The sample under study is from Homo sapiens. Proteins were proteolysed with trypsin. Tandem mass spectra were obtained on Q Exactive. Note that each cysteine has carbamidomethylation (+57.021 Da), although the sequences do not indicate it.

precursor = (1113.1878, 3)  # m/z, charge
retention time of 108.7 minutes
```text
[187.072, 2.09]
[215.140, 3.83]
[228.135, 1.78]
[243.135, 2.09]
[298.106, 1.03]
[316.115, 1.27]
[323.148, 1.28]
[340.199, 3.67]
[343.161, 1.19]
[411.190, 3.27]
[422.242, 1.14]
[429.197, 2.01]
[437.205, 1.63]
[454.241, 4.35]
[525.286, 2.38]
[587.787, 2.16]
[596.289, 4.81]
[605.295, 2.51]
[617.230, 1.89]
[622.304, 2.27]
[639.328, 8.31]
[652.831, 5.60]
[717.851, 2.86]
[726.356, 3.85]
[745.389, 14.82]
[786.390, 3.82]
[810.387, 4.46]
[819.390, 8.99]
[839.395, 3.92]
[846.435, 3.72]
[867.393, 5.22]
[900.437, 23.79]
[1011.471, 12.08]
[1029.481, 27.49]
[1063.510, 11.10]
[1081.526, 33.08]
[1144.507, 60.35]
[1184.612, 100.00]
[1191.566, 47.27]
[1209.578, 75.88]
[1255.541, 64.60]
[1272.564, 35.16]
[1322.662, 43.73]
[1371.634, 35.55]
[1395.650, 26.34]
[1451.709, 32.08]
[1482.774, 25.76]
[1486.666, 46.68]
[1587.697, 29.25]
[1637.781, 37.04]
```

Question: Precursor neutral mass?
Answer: 3336.542 Da, obtained as 3 × (m/z − 1.00728).

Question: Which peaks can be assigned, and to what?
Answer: y3 (340.199); y4 (454.241); y5 (525.286); y6 (639.328); y7 (786.390); y8 (900.437); y9 (1029.481); y10 (1144.507); y11 (1272.564); y12 (1371.634); y13 (1486.666); y14 (1587.697); b2 (243.135); b4 (429.197); b8 (867.393); b10 (1081.526); b11 (1209.578); b11^2 (605.295); b12 (1322.662); b13 (1451.709); b13^2 (726.356); b15 (1637.781); b15^2 (819.390); y6-17 (622.304); y9-18 (1011.471); y11-17 (1255.541); b4-18 (411.190); b10-18 (1063.510); b11-18 (1191.566); b11-18^2 (596.289); b12-18^2 (652.831); b13-17^2 (717.851); b15-18^2 (810.387); a2 (215.140); a8 (839.395); int. GE (187.072); int. VQ (228.135); int. EAD-18 (298.106); int. EAD (316.115); int. ANH (323.148); int. DVQ (343.161)

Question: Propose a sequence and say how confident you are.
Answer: EIGEATEHLTQLEADLTDVQDENFNANHAL - 0.99

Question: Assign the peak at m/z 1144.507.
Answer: That's y10 at m/z 1144.507, in other words the last 10 residues (DENFNANHAL), charge 1+.

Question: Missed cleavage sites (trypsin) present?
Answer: There are none.

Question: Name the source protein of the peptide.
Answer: Laminin subunit beta-2 (LAMB2, P55268), residues 1268 to 1297.